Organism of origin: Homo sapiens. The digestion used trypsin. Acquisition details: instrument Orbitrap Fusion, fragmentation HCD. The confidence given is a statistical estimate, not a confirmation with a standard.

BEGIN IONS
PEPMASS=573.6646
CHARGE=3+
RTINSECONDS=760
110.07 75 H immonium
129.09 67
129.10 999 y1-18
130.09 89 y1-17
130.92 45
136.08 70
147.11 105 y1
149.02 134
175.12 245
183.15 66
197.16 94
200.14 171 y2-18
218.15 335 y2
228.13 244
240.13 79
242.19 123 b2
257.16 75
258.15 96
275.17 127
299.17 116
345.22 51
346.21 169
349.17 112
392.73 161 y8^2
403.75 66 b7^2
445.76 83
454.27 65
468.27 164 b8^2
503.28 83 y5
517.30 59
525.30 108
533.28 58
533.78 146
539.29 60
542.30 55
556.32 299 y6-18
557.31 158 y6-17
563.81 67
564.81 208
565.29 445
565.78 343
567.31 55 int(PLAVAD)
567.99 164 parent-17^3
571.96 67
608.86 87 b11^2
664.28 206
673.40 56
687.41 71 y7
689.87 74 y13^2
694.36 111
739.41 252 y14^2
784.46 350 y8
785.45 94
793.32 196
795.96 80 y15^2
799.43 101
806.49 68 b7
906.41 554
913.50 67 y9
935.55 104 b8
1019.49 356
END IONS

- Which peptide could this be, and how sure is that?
  KIVKEAHEPLAVADAK - confident